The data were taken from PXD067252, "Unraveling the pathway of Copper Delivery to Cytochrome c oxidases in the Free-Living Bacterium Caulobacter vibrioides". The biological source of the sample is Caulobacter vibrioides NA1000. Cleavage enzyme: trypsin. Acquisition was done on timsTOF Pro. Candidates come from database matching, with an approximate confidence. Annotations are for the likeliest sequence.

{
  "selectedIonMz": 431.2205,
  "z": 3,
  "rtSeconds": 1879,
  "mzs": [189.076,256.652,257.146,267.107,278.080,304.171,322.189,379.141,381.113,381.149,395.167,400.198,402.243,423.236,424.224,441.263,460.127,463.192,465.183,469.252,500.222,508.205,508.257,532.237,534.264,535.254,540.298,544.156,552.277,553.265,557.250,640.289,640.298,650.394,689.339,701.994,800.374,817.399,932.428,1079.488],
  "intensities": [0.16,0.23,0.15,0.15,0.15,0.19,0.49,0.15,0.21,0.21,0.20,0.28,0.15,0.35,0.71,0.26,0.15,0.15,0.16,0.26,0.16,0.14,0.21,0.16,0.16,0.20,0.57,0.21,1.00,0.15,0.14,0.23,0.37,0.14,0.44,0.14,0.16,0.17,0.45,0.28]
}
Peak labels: 423.236 is y3; 552.277 is y4; 689.339 is y5; 817.399 is y6; 932.428 is y7; 1079.488 is y8; 534.264 is y4-H2O; 535.254 is y4-NH3; 800.374 is y6-NH3; 400.198 is y6-H2O 2+; 395.167 is internal-QHE
Best match: VLFDQHEFTR
Match probability: 98%
Chemical formula: C59H86N16O17 | Precursor mass error: +3.1 ppm | Backbone bonds with an ion: 6 of 9 | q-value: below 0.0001 | Protein match: Cyclohexanone monooxygenase (CCNA_01410, A0A0H3C9A6) | Residues: 255-264 | Protein's organism: Caulobacter vibrioides | Precursor neutral mass: 1290.640 Da | Stretches of unproven order: V1-L2, F8-R10